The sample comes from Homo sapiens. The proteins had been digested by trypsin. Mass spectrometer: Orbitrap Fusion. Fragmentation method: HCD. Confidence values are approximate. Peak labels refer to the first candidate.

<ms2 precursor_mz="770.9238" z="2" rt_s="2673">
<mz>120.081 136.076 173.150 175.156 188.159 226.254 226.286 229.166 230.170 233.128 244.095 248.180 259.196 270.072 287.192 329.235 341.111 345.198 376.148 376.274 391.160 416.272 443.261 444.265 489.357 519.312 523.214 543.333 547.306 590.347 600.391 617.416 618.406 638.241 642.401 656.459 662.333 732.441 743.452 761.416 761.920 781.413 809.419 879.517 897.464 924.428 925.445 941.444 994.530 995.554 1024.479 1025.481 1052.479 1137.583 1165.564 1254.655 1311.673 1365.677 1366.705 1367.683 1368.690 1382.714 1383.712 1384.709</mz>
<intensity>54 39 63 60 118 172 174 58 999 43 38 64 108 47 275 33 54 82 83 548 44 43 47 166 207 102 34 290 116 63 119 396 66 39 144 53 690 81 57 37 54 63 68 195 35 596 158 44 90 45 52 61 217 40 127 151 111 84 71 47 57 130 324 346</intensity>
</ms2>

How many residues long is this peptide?
Its length is 9 residues.

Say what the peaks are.
120.081: immonium F
136.076: immonium Y
230.170: intact tag
259.196: a1
287.192: b1
376.148: internal PYD
376.274: y1
391.160: internal FDQ
489.357: y2
519.312: a3
523.214: internal PYDF
547.306: b3
600.391: y3-NH3
617.416: y3
638.241: internal PYDFD
662.333: b4
732.441: y4
761.920: parent-H2O²⁺
879.517: y5
924.428: b6
994.530: y6
1052.479: b7
1165.564: b8
1254.655: y8

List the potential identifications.
(tmt)-GPYDFDQIK(tmt)
Probability: 0.99

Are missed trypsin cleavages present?
No, none.